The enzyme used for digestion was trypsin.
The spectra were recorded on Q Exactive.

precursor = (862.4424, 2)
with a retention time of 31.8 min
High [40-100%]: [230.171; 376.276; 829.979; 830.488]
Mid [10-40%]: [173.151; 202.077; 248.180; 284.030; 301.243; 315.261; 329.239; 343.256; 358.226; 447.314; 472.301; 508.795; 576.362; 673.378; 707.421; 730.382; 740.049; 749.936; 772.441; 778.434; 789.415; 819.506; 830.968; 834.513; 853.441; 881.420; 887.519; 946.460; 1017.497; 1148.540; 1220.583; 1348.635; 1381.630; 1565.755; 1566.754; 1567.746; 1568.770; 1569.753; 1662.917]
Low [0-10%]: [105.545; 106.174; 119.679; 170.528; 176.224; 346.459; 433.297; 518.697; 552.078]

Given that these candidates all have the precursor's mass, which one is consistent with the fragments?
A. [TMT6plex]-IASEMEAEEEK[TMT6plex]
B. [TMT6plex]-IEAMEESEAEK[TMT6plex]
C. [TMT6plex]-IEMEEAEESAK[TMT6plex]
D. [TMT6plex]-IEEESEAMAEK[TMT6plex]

Choice D ([TMT6plex]-IEEESEAMAEK[TMT6plex]). Matched b and y ions per candidate: 4 for A, 7 for B, 6 for C and 11 for D.

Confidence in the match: 0.99
Annotated peaks: 230.171 (intact tag), 315.261 (a1), 343.256 (b1), 376.276 (y1), 472.301 (b2), 576.362 (y3), 730.382 (b4), 778.434 (y5), 853.441 (p-H2O²⁺), 946.460 (b6), 1017.497 (b7), 1148.540 (b8), 1348.635 (b10), 1381.630 (y10)